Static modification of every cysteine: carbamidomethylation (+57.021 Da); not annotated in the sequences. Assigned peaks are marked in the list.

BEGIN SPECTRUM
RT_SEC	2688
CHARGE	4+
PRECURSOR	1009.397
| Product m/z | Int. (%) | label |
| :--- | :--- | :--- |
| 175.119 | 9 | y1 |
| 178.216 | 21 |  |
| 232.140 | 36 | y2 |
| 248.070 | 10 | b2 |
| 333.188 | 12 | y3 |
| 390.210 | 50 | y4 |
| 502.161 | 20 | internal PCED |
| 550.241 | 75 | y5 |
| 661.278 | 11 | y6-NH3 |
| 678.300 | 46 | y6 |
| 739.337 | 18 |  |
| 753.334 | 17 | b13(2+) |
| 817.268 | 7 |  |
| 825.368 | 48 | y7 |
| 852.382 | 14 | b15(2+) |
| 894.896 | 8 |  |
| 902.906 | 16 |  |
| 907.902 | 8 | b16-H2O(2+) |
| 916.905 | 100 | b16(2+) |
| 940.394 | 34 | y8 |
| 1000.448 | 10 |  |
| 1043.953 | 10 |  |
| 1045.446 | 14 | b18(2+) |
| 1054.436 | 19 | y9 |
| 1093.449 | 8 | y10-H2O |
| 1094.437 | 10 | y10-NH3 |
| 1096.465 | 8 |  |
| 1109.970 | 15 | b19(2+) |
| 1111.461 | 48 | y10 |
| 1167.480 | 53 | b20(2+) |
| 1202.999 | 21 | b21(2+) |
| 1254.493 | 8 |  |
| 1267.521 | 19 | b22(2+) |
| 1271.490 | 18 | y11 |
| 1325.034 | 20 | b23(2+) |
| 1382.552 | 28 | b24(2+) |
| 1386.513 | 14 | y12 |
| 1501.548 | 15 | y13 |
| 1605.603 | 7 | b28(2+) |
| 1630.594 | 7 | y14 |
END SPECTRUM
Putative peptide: SCTDAVGDRRQCVPTEPCEDAEDDCGNDFQCGTGR
Estimated confidence: firm
Alternative assignments: -
Calculated monoisotopic mass: 4033.5626 Da
Matched intensity: 88%
Bond coverage: 21 of 34
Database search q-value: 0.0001
From protein: Complement component C9 (C9, F7GRY2)
Protein positions: 77-111

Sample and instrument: Organism: Macaca mulatta. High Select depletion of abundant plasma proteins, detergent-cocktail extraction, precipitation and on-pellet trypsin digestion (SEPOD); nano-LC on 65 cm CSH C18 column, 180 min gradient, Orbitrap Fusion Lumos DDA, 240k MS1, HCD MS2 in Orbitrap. Conditions of this sample: material: depleted plasma; health: cortical injury of primary motor cortex; time: 14 days after injury (before second infusion). Enzyme used for proteolysis: trypsin. Acquisition details: instrument Orbitrap Fusion Lumos, fragmentation HCD.